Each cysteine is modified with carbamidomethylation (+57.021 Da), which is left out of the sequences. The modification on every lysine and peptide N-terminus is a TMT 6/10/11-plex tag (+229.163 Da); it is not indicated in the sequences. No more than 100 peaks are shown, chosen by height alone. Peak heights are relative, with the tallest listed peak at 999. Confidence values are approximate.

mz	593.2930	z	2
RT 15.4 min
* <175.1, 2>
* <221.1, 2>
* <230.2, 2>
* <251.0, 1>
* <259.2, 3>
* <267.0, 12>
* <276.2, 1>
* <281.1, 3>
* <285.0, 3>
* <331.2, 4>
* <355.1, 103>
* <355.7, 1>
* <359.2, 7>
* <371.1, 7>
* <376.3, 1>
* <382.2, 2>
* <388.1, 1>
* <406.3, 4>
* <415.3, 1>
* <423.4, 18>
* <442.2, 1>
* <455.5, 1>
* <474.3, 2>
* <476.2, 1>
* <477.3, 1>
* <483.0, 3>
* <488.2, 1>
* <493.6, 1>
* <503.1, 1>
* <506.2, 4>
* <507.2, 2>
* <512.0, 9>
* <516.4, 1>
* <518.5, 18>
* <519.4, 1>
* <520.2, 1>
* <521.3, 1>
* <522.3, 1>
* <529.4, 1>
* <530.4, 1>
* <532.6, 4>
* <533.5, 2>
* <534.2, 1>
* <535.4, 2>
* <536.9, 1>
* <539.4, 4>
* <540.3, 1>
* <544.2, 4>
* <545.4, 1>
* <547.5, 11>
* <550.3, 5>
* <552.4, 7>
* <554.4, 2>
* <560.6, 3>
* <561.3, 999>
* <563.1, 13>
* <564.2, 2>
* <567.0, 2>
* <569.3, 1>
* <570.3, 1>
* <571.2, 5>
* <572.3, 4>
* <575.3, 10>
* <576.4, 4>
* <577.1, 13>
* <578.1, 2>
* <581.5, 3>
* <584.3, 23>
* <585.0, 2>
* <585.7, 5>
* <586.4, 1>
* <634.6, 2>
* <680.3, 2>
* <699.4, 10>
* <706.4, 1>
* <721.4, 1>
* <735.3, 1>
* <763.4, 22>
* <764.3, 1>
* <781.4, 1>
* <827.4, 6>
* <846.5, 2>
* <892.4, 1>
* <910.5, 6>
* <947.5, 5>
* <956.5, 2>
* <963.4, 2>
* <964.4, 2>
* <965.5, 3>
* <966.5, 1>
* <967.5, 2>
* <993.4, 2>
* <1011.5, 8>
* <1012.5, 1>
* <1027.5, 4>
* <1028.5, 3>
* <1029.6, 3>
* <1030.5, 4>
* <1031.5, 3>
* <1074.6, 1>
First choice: EM[+15.9949]QEFTR
ID confidence: 0.60
Neutral mass: 1184.571 Da
Peak annotations: 763.4 is b4 | 584.3 is precursor-H2O++ | 764.3 is b4 13C

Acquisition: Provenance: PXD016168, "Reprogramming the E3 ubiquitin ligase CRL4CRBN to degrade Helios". Sample from Homo sapiens. Conditions of this sample: run type: fraction series; strain: Jurkat; material: cells; health: T-cell acute lymphoblastic leukemia cell line; time: 4 hours; tmt channels: vehicle (DMSO) x3, ALV1 1 µM, ALV2 1 µM; fraction: 10. The proteins underwent trypsin digestion. Recorded with CID fragmentation (instrument: Orbitrap Fusion Lumos). Expect fragment mass errors of up to 0.5 m/z.